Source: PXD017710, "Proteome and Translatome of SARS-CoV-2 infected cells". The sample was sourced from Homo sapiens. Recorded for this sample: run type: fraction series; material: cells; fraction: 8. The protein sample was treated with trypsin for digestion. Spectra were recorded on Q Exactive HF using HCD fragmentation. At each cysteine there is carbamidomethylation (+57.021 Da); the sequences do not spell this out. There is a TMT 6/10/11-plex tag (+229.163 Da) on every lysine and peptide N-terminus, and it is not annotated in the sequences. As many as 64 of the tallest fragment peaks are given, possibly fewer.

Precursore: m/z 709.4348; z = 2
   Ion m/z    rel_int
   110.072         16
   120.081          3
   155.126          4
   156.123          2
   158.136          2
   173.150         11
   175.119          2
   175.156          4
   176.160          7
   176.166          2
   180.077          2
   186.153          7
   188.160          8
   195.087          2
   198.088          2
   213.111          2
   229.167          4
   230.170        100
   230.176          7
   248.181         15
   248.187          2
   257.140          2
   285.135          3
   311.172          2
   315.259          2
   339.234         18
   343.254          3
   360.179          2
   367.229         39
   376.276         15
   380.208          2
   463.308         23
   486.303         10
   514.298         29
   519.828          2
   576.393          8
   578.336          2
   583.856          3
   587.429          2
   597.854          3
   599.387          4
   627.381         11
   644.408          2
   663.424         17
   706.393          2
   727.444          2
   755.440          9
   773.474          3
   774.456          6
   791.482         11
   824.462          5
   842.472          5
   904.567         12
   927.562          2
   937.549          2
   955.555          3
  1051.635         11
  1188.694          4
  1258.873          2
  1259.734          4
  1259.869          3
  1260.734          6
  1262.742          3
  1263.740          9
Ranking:
1. HFIQSLSK	99%
Modifications: only the fixed ones; Chemical formula: C60[13C]8H110N14[15N]2O16; Theoretical neutral mass: 1416.8495 Da; Intensity explained: 72%; Cleavages seen: 7 of 7; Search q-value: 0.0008; Observed mass: 1416.855 Da; Order not fixed by the main ion series: none
What each peak is: [(110.072, "imm. H"), (120.081, "imm. F"), (230.170, "cleaved tag"), (339.234, "a(1)"), (367.229, "b(1)"), (376.276, "y(1)"), (463.308, "y(2)"), (486.303, "a(2)"), (514.298, "b(2)"), (576.393, "y(3)"), (599.387, "a(3)"), (627.381, "b(3)"), (663.424, "y(4)"), (727.444, "a(4)"), (755.440, "b(4)"), (773.474, "y(5)-H2O"), (774.456, "y(5)-NH3"), (791.482, "y(5)"), (824.462, "b(5)-H2O"), (842.472, "b(5)"), (904.567, "y(6)"), (927.562, "a(6)"), (937.549, "b(6)-H2O"), (955.555, "b(6)"), (1051.635, "y(7)")]